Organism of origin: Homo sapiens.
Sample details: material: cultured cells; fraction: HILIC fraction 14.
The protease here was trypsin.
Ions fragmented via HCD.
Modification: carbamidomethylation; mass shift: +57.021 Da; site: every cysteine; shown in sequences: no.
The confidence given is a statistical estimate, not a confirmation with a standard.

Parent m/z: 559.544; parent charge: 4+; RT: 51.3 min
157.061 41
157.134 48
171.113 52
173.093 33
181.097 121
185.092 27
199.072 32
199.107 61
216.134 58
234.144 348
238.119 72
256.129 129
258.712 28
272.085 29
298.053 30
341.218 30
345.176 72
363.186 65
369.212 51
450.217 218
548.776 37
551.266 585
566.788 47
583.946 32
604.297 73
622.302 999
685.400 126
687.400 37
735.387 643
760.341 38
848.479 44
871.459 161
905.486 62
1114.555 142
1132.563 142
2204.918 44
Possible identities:
1. RKVTAEADSSSPTGILATSESK - 99%
PTMs: none
Theoretical neutral mass: 2234.1390 Da
Taxon: Homo sapiens
Measured neutral mass: 2234.147 Da
Fragment assignments: {"234.14": "y2", "363.19": "y3", "450.22": "y4", "551.27": "y5", "622.30": "y6", "735.39": "y7", "848.48": "y8", "905.49": "y9", "685.40": "b6", "871.46": "b8", "1132.56": "b11", "566.79": "b11++", "216.13": "y2-H2O", "345.18": "y3-H2O", "173.09": "y3-H2O++", "604.30": "y6-H2O", "1114.56": "b11-H2O", "171.11": "internal GI", "181.10": "internal PT-H2O", "185.09": "internal SP", "199.11": "internal PT", "238.12": "internal PTG-H2O", "256.13": "internal PTG", "369.21": "internal PTGI"}